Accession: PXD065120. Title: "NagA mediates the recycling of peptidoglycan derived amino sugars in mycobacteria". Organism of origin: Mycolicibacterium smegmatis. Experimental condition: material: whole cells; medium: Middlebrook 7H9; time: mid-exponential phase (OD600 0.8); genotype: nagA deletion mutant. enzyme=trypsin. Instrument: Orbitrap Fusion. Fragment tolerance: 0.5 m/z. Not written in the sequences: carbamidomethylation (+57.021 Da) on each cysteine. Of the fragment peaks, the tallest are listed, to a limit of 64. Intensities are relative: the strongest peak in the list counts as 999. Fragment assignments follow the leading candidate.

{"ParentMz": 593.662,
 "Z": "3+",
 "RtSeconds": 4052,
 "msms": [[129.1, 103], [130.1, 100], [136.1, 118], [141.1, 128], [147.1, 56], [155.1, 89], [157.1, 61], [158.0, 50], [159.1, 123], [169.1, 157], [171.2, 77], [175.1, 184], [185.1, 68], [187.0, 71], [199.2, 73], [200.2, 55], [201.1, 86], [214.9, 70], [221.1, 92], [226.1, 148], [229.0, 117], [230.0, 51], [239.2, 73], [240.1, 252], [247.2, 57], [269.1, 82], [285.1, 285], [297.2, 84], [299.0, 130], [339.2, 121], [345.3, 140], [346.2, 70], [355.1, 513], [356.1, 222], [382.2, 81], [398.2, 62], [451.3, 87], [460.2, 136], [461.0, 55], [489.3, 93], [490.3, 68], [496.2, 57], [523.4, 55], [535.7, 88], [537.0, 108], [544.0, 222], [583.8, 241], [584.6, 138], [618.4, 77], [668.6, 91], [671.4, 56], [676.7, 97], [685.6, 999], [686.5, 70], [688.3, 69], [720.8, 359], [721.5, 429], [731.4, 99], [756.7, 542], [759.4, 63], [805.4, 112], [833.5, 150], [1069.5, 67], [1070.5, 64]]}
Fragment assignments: 175.1: y1 +R; 451.3: y3 +YL; 226.1: y3(2+); 544.0: y9(2+); 685.6: y11(2+) +WP; 720.8: y12(2+) +A; 756.7: y13(2+) +A; 805.4: y14(2+) +P; 537.0: y14(3+); 171.2: b2 +LG; 339.2: b4 +PA; 157.1: y1-18; 240.1: a3; 382.2: a5; 833.5: y6 or y15(2+); 136.1: imm(Y); 159.1: imm(W)
Top hit: LGPAAWPPVGRPEYLR
Probability: 0.99
Formula: C84H127N23O20 | Theoretical neutral mass: 1777.9628 Da | Cleavages seen: 7 of 15 | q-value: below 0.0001 | Precursor neutral mass: 1777.964 Da | Stretches of unproven order: L1-G2, W6-P7, P8-E13, Y14-L15